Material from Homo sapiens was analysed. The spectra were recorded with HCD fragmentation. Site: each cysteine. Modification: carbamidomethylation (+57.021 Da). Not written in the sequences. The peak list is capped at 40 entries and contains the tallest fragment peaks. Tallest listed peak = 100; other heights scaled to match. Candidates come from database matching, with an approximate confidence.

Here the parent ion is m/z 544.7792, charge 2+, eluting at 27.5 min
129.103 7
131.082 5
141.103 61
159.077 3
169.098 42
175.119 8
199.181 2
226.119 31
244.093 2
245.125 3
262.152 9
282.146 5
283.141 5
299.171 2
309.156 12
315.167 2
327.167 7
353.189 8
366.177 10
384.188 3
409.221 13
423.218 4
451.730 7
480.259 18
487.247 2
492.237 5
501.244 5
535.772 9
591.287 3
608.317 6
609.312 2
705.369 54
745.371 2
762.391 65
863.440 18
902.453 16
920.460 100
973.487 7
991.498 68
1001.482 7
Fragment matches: {"int. GT-CO": 131.082, "a_2": 141.103, "int. GT": 159.077, "b_2": 169.098, "y_1": 175.119, "b_3": 226.119, "y_2-NH3": 245.125, "y_2": 262.152, "int. GPQ": 283.141, "a_4": 299.171, "b_4-H2O": 309.156, "b_4": 327.167, "y_6++": 353.189, "b_5-H2O": 366.177, "b_5": 384.188, "y_3": 409.221, "y_8-H2O++": 423.218, "y_9-H2O++": 451.730, "y_4": 480.259, "y_10-H2O++": 487.247, "p-H2O++": 535.772, "b_7-H2O": 591.287, "y_5": 608.317, "y_6": 705.369, "y_7-NH3": 745.371, "y_7": 762.391, "y_8": 863.440, "y_9-H2O": 902.453, "y_9": 920.460, "y_10-H2O": 973.487, "y_10": 991.498}
Possible sequences:
1) PAGTGPQAFSR, 99%
Elemental formula: C47H73N15O15
Monoisotopic mass: 1087.5411 Da
Precursor mass error: +2.6 ppm
Matched intensity: 94%
Protein: Vasodilator-stimulated phosphoprotein (VASP, P50552)
Protein positions: 25-35